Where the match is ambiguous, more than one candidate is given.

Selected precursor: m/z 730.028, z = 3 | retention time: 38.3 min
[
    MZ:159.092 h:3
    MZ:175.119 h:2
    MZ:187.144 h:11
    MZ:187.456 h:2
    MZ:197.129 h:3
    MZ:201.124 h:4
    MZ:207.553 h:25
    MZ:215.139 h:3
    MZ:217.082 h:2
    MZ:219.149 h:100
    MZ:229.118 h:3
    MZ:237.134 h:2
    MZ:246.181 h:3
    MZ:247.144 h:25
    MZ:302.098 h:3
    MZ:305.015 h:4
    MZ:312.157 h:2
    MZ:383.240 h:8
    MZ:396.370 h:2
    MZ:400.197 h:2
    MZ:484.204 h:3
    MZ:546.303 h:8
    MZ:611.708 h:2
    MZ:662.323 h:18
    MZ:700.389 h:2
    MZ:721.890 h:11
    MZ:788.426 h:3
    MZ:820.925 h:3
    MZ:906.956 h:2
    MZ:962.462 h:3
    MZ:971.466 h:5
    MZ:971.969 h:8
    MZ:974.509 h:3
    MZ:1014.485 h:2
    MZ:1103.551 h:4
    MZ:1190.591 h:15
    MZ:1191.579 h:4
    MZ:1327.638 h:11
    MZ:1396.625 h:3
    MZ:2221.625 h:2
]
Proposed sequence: FVEGDISIHSEWIEYHVK (99%)
Mods: none
Elemental formula: C102H146N24O30
Matched intensity: 68%
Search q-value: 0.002
Measured neutral mass: 2187.062 Da
Cleavage: one end was not made by the enzyme
Fragment ions: immonium W (159.092), int IS (201.124), int SE (217.082), a2 (219.149), int VE (229.118), int HV (237.134), y2 (246.181), b2 (247.144), int EGD (302.098), y3 (383.240), int YHV (400.197), y4 (546.303), y6 (788.426), y13++ (820.925), y15++ (906.956), y16-H2O++ (962.462), y16++ (971.466), y16++ isotope (971.969), y7 (974.509), y8 (1103.551), y9 (1190.591), y10 (1327.638)

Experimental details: Protein digestion was performed with trypsin. Which instrument and fragmentation? Q Exactive HF and HCD.